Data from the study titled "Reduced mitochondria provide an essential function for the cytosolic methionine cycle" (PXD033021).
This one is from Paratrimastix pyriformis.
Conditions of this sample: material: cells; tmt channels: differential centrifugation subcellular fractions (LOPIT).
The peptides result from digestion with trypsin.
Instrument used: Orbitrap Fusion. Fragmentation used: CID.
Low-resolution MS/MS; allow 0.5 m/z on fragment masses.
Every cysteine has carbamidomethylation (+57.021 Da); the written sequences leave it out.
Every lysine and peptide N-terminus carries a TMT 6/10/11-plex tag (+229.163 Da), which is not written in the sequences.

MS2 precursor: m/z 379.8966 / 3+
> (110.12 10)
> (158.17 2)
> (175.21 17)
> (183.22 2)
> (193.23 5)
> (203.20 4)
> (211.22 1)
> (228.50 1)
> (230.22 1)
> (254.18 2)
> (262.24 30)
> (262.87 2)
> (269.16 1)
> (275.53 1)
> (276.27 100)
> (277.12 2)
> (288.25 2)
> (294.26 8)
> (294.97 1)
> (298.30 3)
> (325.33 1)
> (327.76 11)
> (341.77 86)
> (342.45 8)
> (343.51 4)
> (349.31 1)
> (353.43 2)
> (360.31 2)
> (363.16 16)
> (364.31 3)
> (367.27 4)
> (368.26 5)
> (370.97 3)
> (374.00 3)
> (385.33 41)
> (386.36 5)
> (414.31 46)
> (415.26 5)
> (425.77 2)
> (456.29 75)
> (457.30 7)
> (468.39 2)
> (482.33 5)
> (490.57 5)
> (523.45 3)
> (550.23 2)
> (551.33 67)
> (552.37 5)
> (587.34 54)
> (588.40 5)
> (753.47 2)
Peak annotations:
- H immonium, 110.12
- y1, 175.21
- y3++, 193.23
- b3++, 276.27
- y2, 288.25
- y5++, 294.26
- b4++, 341.77
- y6++, 363.16
- y3-H2O, 367.27
- y3, 385.33
- b2, 414.31
- b2 isotope, 415.26
- b6++, 425.77
- y4, 456.29
- y4 isotope, 457.30
- b7++, 482.33
- a3, 523.45
- b3, 551.33
- b3 isotope, 552.37
- y5, 587.34
- y5 isotope, 588.40
- b5, 753.47
Call: LAHMAPLR, probability 0.99
PTMs: only the fixed ones
Mass error: -1.0 ppm
Cleavages seen: 6 of 7
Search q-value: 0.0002
Protein: F-box domain-containing protein (PAPYR_180, A0ABQ8UV29)
Location: 1856-1863
Species: Paratrimastix pyriformis
Neutral mass: 1136.668 Da
Order taken from the database: L1-A2